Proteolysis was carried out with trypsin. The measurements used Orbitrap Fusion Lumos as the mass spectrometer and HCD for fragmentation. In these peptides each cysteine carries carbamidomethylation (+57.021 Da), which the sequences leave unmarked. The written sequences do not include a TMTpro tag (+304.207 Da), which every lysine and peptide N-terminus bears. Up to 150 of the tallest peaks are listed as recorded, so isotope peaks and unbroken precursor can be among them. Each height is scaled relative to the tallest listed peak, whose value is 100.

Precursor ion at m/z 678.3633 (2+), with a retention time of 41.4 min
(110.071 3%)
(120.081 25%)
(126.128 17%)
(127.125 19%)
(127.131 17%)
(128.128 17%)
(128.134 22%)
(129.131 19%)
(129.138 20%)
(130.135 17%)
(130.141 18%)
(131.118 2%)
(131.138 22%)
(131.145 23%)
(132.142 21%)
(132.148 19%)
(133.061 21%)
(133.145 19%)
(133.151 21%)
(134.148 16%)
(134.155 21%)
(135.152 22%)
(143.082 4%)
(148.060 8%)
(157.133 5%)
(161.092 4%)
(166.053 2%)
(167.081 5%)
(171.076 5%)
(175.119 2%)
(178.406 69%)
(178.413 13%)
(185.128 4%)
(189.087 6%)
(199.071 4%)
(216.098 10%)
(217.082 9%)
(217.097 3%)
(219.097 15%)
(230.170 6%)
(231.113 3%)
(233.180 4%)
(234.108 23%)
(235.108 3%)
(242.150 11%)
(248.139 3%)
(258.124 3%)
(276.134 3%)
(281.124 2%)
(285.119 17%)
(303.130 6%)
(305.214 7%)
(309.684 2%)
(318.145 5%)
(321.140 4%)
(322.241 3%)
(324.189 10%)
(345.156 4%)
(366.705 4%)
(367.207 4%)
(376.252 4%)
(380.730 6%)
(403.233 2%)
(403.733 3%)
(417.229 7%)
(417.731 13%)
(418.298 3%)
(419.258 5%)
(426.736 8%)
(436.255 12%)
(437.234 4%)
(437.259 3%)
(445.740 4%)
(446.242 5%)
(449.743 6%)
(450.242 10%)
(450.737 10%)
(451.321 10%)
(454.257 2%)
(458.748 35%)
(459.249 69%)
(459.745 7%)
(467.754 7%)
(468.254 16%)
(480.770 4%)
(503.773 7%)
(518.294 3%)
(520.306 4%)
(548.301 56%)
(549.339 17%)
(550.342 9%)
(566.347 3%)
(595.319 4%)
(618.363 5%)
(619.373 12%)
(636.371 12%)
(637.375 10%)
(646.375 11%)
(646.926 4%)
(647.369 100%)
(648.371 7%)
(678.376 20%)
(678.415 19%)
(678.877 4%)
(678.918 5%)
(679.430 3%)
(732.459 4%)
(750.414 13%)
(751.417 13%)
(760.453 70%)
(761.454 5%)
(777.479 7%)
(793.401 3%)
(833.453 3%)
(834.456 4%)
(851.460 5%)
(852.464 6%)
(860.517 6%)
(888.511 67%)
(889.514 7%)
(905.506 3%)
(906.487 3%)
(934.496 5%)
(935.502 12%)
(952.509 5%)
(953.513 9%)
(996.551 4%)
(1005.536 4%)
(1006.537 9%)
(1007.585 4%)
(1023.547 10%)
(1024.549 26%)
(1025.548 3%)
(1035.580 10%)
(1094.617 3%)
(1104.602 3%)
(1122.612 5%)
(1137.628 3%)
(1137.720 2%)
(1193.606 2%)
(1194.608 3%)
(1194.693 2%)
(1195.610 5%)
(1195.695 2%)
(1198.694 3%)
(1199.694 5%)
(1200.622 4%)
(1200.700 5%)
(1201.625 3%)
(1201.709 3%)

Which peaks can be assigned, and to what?
234.108 y2; 321.140 y3; 419.258 b1; 548.301 b2; 647.369 b3; 760.453 b4; 888.511 b5; 1035.580 b6; 1122.612 b7; 216.098 y2-H2O; 217.082 y2-NH3; 303.130 y3-H2O; 1104.602 b7-H2O; 520.306 a2; 619.373 a3; 732.459 a4; 860.517 a5; 1007.585 a6; 1094.617 a7; 120.081 imm F; 305.214 tag ion; 126.128 tag reporter; 127.125 tag reporter; 127.131 tag reporter; 128.128 tag reporter; 128.134 tag reporter; 129.131 tag reporter; 129.138 tag reporter; 130.135 tag reporter; 130.141 tag reporter; 131.138 tag reporter; 131.145 tag reporter; 132.142 tag reporter; 132.148 tag reporter; 133.145 tag reporter; 133.151 tag reporter; 134.148 tag reporter; 134.155 tag reporter; 135.152 tag reporter; 648.371 b3 M+1; 761.454 b4 M+1; 889.514 b5 M+1

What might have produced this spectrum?
#1 NEVLQFSTN (prob. 0.99)

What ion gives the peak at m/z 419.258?
The ion b1 accounts for m/z 419.258: the first residue (N), charge 1+.

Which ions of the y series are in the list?
y2 and y3.